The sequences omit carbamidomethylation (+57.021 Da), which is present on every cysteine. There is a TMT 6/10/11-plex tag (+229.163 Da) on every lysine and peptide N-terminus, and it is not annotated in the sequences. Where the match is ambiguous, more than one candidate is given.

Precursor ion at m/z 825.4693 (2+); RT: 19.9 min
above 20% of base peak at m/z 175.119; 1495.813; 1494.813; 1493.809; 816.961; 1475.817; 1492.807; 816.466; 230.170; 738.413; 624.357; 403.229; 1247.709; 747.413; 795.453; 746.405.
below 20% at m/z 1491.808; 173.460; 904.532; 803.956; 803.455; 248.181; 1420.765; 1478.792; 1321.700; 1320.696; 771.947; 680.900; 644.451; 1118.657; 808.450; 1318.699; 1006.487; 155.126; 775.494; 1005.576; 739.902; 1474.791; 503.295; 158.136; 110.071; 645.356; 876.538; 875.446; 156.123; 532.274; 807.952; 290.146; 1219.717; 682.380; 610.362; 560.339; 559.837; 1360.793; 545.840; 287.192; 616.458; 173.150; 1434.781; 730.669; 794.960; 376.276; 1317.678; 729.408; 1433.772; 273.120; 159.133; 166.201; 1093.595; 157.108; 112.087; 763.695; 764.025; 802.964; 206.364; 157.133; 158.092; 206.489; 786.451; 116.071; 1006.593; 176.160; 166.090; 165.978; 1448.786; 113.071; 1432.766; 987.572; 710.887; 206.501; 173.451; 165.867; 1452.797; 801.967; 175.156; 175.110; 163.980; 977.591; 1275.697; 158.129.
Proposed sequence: GKMETLEIDR, secure
Mods: only the fixed ones | Chemical formula: C65[13C]8H126N16[15N]2O22S | Intensity explained: 47% | Backbone bonds with an ion: 9 of 9 | Source protein: Tektin-2 (TEKT2, Q9UIF3) | Position in protein: 178-187 | Taxon: Homo sapiens | Precursor neutral mass: 1648.924 Da | Order not fixed by the main ion series: none
Fragment matches:
mz,ion
112.087,immonium R-NH3
157.108,y1-H2O
158.092,y1-NH3
175.119,y1
230.170,tag ion
273.120,y2-NH3
287.192,b1
290.146,y2
403.229,y3
503.295,b5++
532.274,y4
559.837,b6++
560.339,b6++ iso1
616.458,a2
624.357,b7++
644.451,b2
645.356,y5
680.900,b8++
682.380,y9++
729.408,b9-H2O++
738.413,b9++
746.405,y6
775.494,b3
816.466,prec-H2O++
816.961,prec-NH3++
875.446,y7
876.538,a4
904.532,b4
977.591,a5
987.572,b5-H2O
1005.576,b5
1006.487,y8
1118.657,b6
1219.717,a7
1247.709,b7
1360.793,b8
1475.817,b9

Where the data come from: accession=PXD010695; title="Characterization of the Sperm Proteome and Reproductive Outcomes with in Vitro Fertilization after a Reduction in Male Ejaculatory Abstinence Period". Source organism: Homo sapiens. Sample conditions: material: sperm from semen; clinical group: normal. Peptides were produced with trypsin as the protease. Acquired on Orbitrap Fusion with HCD.